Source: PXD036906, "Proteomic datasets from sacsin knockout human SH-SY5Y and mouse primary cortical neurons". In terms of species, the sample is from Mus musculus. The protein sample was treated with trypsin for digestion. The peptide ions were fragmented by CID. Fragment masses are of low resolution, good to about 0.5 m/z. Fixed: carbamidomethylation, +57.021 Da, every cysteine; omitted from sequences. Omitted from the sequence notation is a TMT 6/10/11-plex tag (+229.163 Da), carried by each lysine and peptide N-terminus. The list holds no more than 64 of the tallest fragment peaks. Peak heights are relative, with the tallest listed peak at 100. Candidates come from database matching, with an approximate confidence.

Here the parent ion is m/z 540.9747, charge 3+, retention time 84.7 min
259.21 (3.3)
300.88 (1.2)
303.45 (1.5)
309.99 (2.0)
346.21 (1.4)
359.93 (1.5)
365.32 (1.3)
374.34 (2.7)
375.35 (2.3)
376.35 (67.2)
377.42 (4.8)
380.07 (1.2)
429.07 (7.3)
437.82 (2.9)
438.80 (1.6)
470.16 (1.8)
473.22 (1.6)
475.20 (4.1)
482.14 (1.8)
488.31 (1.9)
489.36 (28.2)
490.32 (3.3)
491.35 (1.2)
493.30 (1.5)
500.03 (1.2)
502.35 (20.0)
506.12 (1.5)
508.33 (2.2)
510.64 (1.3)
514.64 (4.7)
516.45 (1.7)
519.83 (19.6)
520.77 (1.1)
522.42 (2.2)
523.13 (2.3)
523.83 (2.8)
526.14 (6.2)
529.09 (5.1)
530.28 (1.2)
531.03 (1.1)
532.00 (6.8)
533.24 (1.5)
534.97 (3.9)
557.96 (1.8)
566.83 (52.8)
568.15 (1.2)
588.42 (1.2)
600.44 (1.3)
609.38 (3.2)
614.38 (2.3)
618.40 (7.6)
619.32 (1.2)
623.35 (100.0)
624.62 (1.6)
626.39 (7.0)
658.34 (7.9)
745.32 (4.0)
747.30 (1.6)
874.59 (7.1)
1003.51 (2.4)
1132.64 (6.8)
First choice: DISISEEEIK
Assignment confidence: 0.99
Chemical formula: C65[13C]8H123N13[15N]2O25; Mass error: -0.1 ppm; Share of listed intensity explained: 72%; From protein: Protein piccolo (Pclo, Q9QYX7); Taxon: Mus musculus; Measured neutral mass: 1619.902 Da
Peak identities: y4^2+ = 374.34, y1 = 376.35, y1 iso1 = 377.42, b6^2+ = 437.82, y2 = 489.36, y2 iso1 = 490.32, b7^2+ = 502.35, b8^2+ = 566.83, b9-H2O^2+ = 614.38, y3 = 618.40, y3 iso1 = 619.32, b9^2+ = 623.35, b4 = 658.34, b5 = 745.32, b6 = 874.59, b7 = 1003.51, b8 = 1132.64